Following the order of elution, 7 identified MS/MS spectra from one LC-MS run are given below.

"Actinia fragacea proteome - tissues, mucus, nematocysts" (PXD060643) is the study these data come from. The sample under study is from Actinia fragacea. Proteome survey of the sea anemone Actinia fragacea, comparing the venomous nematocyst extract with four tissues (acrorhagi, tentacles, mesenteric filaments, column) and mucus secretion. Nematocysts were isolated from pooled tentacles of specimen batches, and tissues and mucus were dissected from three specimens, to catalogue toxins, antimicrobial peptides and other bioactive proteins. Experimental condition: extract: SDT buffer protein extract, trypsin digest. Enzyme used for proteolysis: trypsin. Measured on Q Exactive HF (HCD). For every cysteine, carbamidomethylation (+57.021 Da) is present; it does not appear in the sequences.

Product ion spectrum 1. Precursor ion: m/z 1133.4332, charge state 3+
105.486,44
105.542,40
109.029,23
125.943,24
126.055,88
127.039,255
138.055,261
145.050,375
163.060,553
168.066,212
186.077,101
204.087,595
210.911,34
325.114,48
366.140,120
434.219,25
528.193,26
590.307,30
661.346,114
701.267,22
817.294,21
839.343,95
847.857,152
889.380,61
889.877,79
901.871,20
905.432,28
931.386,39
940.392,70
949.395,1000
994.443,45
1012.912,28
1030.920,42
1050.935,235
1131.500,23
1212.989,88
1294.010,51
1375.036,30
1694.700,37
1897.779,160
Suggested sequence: TTSCN[Glycan:HexNAc2Hex8]HSMDAGVVCR selected as M+1
Assignment confidence: 0.90
Bonds covered: 5 of 14
Neutral mass: 3397.278 Da (M+1 peak)
Order not fixed by the main ion series: T1-N5, S7-D9, G11-V12, V13-R15
Explained peaks: [(138.06, "HexNAc fragment oxonium"), (168.07, "HexNAc-2H2O oxonium"), (186.08, "HexNAc-H2O oxonium"), (204.09, "HexNAc oxonium"), (366.14, "HexHexNAc oxonium"), (434.22, "y3+"), (528.19, "Hex2HexNAc oxonium"), (590.31, "y5+"), (661.35, "y6+"), (701.27, "b6+"), (847.86, "Y0++"), (949.40, "Y1++"), (994.44, "y9+"), (1050.94, "Y2++"), (1131.50, "y10+"), (1212.99, "Y4++"), (1294.01, "Y5++"), (1694.70, "Y0+"), (1897.78, "Y1+")]

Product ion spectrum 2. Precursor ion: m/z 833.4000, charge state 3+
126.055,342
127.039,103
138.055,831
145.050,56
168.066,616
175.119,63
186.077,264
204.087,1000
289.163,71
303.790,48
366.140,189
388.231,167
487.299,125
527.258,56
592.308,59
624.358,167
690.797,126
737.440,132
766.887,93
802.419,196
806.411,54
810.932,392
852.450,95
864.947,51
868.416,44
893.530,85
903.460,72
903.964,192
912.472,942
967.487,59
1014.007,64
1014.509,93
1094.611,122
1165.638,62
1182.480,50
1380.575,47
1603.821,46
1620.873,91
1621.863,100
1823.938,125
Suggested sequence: VNQNASNGVIHVVNR, glycosylated (about 876 Da of glycan, composition uncertain), taking the precursor as the M+1 isotope peak
Assignment confidence: 0.90
Neutral mass: 2497.178 Da
Explained peaks: [(138.06, "HexNAc fragment oxonium"), (168.07, "HexNAc-2H2O oxonium"), (175.12, "y1+"), (186.08, "HexNAc-H2O oxonium"), (204.09, "HexNAc oxonium"), (289.16, "y2+"), (366.14, "HexHexNAc oxonium"), (388.23, "y3+"), (487.30, "y4+"), (527.26, "b5+"), (624.36, "y5+"), (737.44, "y6+"), (810.93, "Y0++"), (893.53, "y8+"), (912.47, "Y1++"), (1014.01, "Y2++"), (1014.51, "Y2++ iso1"), (1094.61, "y10+"), (1165.64, "y11+"), (1620.87, "Y0+"), (1621.86, "Y0+ iso1"), (1823.94, "Y1+")]

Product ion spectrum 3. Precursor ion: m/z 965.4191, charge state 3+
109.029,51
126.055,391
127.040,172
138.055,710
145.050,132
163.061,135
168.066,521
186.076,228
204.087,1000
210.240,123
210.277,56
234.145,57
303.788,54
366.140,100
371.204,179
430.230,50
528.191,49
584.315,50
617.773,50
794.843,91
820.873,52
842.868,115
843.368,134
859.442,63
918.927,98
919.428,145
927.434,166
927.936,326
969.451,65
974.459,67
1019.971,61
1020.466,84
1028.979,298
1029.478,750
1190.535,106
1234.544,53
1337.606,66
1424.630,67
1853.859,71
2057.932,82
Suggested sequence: LTNTSFSEDFQNVHSK carrying about 1038 Da of N-glycan of unsettled composition, taking the precursor as the M+2 isotope peak
Assignment confidence: 0.90
Neutral mass: 2893.235 Da
Explained peaks: [(138.06, "HexNAc fragment oxonium"), (168.07, "HexNAc-2H2O oxonium"), (186.08, "HexNAc-H2O oxonium"), (204.09, "HexNAc oxonium"), (234.15, "y2+"), (366.14, "HexHexNAc oxonium"), (371.20, "y3+"), (430.23, "b4+"), (528.19, "Hex2HexNAc oxonium"), (584.32, "y5+"), (859.44, "y7+"), (927.43, "Y0++"), (927.94, "Y0++ iso1"), (974.46, "y8+"), (1028.98, "Y1++"), (1190.54, "y10+"), (1337.61, "y11+"), (1424.63, "y12+"), (1853.86, "Y0+")]

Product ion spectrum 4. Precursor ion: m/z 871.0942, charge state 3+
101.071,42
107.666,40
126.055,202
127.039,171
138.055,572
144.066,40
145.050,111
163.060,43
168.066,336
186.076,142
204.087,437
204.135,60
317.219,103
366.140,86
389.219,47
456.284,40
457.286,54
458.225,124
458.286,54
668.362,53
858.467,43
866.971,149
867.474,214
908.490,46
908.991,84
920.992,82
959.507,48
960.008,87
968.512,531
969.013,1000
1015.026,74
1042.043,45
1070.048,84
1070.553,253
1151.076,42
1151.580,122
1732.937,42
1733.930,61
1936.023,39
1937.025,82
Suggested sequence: LFQVDHSKNFSILGK, glycosylated (about 876 Da of glycan, composition uncertain), taking the precursor as the M+2 isotope peak
Assignment confidence: 0.90
Neutral mass: 2610.261 Da
Explained peaks: [(101.07, "Imm-Q"), (138.06, "HexNAc fragment oxonium"), (144.07, "HexNAc fragment oxonium"), (168.07, "HexNAc-2H2O oxonium"), (186.08, "HexNAc-H2O oxonium"), (204.09, "HexNAc oxonium"), (204.14, "y2+"), (317.22, "y3+"), (366.14, "HexHexNAc oxonium"), (389.22, "b3+"), (866.97, "Y0++"), (867.47, "Y0++ iso1"), (968.51, "Y1++"), (969.01, "Y1++ iso1"), (1070.05, "Y2++"), (1151.08, "Y3++"), (1732.94, "Y0+"), (1733.93, "Y0+ iso1"), (1936.02, "Y1+"), (1937.03, "Y1+ iso1")]

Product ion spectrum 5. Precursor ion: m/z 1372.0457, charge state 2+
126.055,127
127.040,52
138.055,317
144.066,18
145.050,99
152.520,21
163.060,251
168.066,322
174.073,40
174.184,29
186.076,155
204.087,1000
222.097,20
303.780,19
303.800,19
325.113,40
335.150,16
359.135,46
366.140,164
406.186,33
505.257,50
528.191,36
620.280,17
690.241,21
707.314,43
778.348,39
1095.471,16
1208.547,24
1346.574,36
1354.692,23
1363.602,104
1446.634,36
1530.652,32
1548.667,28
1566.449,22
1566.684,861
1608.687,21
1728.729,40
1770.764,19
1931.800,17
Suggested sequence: GWDIN[Glycan:HexNAc2Hex6]ASDVACR selected as M+1
Assignment confidence: 0.90
Bonds covered: 7 of 11
Neutral mass: 2742.077 Da (M+1 peak)
Order not fixed by the main ion series: G1-D3, I4-N5, C11-R12
Explained peaks: [(138.06, "HexNAc fragment oxonium"), (144.07, "HexNAc fragment oxonium"), (168.07, "HexNAc-2H2O oxonium"), (186.08, "HexNAc-H2O oxonium"), (204.09, "HexNAc oxonium"), (335.15, "y2+"), (359.14, "b3+"), (366.14, "HexHexNAc oxonium"), (406.19, "y3+"), (505.26, "y4+"), (528.19, "Hex2HexNAc oxonium"), (620.28, "y5+"), (707.31, "y6+"), (778.35, "y7+"), (1363.60, "Y0+"), (1566.68, "Y1+"), (1931.80, "Y3+")]

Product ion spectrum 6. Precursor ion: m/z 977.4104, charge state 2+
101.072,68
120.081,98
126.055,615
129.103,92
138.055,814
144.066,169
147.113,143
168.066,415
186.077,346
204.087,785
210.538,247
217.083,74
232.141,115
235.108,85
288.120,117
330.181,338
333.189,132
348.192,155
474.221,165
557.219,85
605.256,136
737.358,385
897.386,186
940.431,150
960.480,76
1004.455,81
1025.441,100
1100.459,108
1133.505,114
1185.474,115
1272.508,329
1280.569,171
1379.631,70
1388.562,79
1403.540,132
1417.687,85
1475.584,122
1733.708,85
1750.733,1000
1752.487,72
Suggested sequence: FSIMSCQCPSGYTGR, carrying O-linked sugar of composition HexNAc1 (+203.079 Da) at an undetermined site
Assignment confidence: 0.90
Neutral mass: 1952.806 Da
Explained peaks: [(101.07, "Imm-Q"), (120.08, "Imm-F"), (138.06, "HexNAc fragment oxonium"), (144.07, "HexNAc fragment oxonium"), (168.07, "HexNAc-2H2O oxonium"), (186.08, "HexNAc-H2O oxonium"), (204.09, "HexNAc oxonium"), (232.14, "y2+"), (235.11, "b2+"), (330.18, "b3-H2O+"), (333.19, "y3+"), (348.19, "b3+"), (737.36, "y7+"), (897.39, "y8+"), (1025.44, "y9+"), (1185.47, "y10+"), (1272.51, "y11+"), (1403.54, "y12+"), (1750.73, "Y0+")]

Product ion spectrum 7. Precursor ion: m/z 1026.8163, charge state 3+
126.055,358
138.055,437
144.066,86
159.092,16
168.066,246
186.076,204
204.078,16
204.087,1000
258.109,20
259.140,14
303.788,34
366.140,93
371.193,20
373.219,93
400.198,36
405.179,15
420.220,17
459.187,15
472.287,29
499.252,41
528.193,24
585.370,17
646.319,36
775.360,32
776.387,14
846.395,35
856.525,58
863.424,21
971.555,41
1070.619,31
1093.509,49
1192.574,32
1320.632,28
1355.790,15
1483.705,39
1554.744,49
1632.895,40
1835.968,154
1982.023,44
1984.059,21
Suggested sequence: YN[Glycan:HexNAc4Hex3Fuc1]ATLVDGTLLVPTR selected as M+1
Assignment confidence: 0.90
Bonds covered: 7 of 14
Neutral mass: 3077.427 Da (M+1 peak)
Order not fixed by the main ion series: Y1-N2, A3-L5, G8-L10, P13-R15
Explained peaks: [(138.06, "HexNAc fragment oxonium"), (144.07, "HexNAc fragment oxonium"), (168.07, "HexNAc-2H2O oxonium"), (186.08, "HexNAc-H2O oxonium"), (204.09, "HexNAc oxonium"), (259.14, "y2-NH3+"), (366.14, "HexHexNAc oxonium"), (373.22, "y3+"), (472.29, "y4+"), (528.19, "Hex2HexNAc oxonium"), (585.37, "y5+"), (856.53, "y8+"), (971.56, "y9+"), (1070.62, "y10+"), (1355.79, "y13+"), (1632.90, "Y0+"), (1835.97, "Y1+"), (1982.02, "Y1+Fuc+")]